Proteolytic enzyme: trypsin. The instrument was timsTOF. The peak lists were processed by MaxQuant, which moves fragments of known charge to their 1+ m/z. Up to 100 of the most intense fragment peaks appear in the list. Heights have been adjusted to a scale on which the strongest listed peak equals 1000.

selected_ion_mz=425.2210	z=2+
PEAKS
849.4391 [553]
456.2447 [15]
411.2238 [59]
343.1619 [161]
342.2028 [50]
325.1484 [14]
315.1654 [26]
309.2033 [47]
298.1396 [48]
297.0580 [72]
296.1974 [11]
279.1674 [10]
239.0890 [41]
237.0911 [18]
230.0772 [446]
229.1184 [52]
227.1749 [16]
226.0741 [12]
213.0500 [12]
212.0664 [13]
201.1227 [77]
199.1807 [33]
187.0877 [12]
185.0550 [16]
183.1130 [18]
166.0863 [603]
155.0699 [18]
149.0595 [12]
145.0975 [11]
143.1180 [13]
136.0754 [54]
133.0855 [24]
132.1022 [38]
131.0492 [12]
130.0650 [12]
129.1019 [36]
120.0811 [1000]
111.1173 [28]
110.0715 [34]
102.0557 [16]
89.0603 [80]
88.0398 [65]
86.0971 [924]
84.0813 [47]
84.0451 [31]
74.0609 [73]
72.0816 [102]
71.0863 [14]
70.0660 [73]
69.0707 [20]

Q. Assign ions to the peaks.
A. y1 +F = 166.0863, y2 +L = 279.1674, b2 +DN = 230.0772, b3 +I = 343.1619, b4 +I = 456.2447, b2-H2O = 212.0664, b2-NH3 = 213.0500, b3-H2O = 325.1484, a1 = 88.0398, a3 = 315.1654, parent = 849.4391, int. II-CO = 199.1807, int. ID-CO = 201.1227, int. II = 227.1749, int. ID = 229.1184, int. IID = 342.2028, Imm-L/I = 86.0971, Imm-F = 120.0811

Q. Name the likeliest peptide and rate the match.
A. DNIIDLF (95%)

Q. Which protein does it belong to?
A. Eukaryotic translation initiation factor 3 subunit E (Eif3e, P60229), residues 230 to 236.